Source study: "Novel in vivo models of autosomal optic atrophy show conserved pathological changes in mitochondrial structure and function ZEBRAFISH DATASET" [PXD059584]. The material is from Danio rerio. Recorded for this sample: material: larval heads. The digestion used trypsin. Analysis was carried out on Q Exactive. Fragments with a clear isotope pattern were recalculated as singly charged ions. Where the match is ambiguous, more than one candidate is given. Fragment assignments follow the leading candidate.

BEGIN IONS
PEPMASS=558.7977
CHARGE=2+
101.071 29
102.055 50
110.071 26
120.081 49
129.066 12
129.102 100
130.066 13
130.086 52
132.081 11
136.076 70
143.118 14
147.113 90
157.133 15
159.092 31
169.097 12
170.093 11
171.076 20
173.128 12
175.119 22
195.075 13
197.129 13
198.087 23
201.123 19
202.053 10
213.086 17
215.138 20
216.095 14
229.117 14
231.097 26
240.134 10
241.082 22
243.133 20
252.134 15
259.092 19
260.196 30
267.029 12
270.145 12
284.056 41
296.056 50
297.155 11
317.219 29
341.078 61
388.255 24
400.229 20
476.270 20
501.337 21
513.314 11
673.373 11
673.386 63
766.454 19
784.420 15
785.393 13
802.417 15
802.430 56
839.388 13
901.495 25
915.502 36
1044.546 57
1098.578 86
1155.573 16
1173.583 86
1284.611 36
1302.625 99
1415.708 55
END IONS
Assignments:
101.071	a1
102.055	immonium E
129.102	y1-H2O
130.086	y1-NH3
147.113	y1
198.087	b2-H2O
216.095	b2
260.196	y2
297.155	b3-H2O
317.219	y3
388.255	y4
501.337	y5
673.386	y7
784.420	y8-H2O
785.393	y8-NH3
802.430	y8
839.388	b9-H2O
901.495	y9
Rank 1: QSVEGDIAGLK
Confidence in the match: near certain
Elemental formula: C47H81N13O18 | Theoretical neutral mass: 1115.5823 Da | Explained intensity: 34% | Cleavages seen: 8 of 10